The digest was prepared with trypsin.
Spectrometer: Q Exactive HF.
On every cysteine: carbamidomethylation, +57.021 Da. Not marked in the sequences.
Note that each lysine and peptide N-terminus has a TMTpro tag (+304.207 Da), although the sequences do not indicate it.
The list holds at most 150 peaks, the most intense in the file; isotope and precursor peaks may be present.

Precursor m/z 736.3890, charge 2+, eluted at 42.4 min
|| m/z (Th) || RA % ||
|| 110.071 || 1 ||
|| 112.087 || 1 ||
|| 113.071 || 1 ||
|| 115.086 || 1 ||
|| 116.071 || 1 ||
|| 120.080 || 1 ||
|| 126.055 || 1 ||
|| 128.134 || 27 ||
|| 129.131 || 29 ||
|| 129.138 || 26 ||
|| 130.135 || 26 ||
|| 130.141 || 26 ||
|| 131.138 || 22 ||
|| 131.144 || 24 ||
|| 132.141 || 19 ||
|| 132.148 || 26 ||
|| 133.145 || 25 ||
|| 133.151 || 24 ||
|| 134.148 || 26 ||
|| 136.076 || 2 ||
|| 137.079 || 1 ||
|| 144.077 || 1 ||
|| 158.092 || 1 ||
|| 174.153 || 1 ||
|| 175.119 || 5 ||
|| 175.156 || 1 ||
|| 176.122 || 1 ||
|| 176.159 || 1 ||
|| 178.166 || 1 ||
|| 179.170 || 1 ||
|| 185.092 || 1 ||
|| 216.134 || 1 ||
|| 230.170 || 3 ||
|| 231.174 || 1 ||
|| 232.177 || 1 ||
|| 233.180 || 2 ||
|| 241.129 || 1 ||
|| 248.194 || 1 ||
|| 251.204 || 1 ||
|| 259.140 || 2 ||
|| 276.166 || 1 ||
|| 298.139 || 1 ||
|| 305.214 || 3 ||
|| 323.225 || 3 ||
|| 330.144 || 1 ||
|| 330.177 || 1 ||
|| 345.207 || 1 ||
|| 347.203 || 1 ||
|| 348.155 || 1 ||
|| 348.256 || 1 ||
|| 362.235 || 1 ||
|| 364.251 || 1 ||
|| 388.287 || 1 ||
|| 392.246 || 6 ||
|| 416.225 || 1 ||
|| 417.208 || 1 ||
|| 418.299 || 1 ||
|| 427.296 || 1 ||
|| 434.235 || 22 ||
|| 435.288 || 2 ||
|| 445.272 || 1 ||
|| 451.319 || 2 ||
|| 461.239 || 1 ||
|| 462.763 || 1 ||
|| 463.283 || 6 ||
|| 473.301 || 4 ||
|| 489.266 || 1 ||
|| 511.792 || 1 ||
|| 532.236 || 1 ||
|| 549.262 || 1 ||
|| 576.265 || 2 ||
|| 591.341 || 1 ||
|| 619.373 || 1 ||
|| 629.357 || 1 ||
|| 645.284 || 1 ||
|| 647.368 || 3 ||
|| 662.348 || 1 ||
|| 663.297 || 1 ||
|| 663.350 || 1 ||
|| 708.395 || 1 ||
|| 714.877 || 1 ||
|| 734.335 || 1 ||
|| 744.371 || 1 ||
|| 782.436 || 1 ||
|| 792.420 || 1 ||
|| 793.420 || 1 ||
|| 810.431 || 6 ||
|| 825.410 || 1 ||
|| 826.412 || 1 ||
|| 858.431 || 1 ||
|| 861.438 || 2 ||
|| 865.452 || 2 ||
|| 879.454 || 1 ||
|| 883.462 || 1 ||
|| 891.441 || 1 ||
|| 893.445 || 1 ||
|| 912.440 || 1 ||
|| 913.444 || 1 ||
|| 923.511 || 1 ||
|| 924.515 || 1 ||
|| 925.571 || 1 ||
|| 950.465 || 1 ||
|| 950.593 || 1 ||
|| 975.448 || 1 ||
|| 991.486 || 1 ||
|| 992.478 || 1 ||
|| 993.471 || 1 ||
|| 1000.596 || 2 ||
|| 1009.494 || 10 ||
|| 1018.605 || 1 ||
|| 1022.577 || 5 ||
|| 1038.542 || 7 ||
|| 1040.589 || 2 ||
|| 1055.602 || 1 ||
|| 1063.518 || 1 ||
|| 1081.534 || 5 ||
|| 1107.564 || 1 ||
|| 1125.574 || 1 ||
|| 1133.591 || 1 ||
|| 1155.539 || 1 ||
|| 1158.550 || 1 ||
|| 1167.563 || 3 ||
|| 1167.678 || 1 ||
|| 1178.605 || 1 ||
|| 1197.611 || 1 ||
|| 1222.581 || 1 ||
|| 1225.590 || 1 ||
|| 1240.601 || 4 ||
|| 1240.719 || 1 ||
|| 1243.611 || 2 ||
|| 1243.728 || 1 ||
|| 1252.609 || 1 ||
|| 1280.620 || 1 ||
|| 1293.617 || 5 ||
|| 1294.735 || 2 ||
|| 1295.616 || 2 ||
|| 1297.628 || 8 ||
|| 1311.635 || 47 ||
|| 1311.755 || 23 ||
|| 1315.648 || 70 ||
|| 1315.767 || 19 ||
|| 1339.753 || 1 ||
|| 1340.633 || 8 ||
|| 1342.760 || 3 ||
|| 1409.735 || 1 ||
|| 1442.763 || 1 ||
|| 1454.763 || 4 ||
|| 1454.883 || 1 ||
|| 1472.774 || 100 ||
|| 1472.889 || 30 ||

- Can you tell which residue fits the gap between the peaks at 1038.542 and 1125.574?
  Peak-to-peak difference 87.032; matches serine (S), residue mass 87.032.

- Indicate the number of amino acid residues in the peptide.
  The peptide is 11 residues long.

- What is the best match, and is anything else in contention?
  #1 SAPSYLDSATR (prob. 99%)

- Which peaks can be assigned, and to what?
  112.087 (immonium R-NH3), 128.134 (reporter ion), 129.131 (reporter ion), 129.138 (reporter ion), 130.135 (reporter ion), 130.141 (reporter ion), 131.138 (reporter ion), 131.144 (reporter ion), 132.141 (reporter ion), 132.148 (reporter ion), 133.145 (reporter ion), 133.151 (reporter ion), 134.148 (reporter ion), 136.076 (immonium Y), 137.079 (immonium Y+i), 158.092 (y1-NH3), 175.119 (y1), 176.122 (y1+i), 259.140 (y2-NH3), 276.166 (y2), 305.214 (intact tag), 330.177 (y3-NH3), 347.203 (y3), 364.251 (a1), 392.246 (b1), 416.225 (y4-H2O), 417.208 (y4-NH3), 434.235 (y4), 435.288 (a2), 445.272 (b2-H2O), 463.283 (b2), 532.236 (y5-NH3), 549.262 (y5), 619.373 (a4), 629.357 (b4-H2O), 647.368 (b4), 662.348 (y6), 782.436 (a5), 792.420 (b5-H2O), 793.420 (b5-H2O+i), 810.431 (b5), 825.410 (y7), 826.412 (y7+i), 912.440 (y8), 923.511 (b6), 991.486 (y9-H2O), 1009.494 (y9), 1038.542 (b7), 1107.564 (b8-H2O), 1125.574 (b8), 1178.605 (b9-H2O)